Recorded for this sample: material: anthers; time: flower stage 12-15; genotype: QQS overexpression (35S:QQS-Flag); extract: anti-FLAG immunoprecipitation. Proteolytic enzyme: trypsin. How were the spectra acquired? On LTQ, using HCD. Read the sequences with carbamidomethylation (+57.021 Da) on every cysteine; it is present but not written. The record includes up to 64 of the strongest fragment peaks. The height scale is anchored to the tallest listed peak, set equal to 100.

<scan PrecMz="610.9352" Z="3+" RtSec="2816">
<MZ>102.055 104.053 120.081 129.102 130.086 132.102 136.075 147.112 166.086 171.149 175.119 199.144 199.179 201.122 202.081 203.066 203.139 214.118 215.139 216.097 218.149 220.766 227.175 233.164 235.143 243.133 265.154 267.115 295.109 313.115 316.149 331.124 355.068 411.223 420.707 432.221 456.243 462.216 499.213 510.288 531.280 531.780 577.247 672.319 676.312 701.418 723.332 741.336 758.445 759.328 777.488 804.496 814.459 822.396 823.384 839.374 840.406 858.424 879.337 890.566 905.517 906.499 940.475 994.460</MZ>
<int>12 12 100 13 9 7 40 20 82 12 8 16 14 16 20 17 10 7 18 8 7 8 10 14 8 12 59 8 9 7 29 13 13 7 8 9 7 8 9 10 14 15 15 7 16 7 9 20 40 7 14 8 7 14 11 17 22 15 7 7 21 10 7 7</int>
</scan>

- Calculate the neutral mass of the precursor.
  By the relation M = (m/z − 1.00728) × 3, M is 1829.784 Da.

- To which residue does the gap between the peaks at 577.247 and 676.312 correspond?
  Observed 99.065, residue mass 99.068, matched to valine (V).

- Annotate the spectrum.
  147.11 -> y1 | 218.15 -> y2 | 462.22 -> y4 | 577.25 -> y5 | 676.31 -> y6 | 839.37 -> y7 | 879.34 -> b7 | 129.10 -> y1-H2O | 130.09 -> y1-NH3 | 201.12 -> y2-NH3 | 102.06 -> immonium E | 104.05 -> immonium M | 120.08 -> immonium F | 136.08 -> immonium Y

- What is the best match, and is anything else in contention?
  FMQDPMEIYVDDEAK
How sure: 99%

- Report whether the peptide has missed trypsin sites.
  The peptide contains none.

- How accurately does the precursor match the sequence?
  The theoretical value, m/z 610.9357, yields a relative error of -0.8 ppm.

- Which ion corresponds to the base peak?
  m/z 120.081 corresponds to immonium F, i.e. the immonium ion of phenylalanine.

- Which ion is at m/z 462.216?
  m/z 462.216: y4, the last 4 residues (DEAK), charge 1+.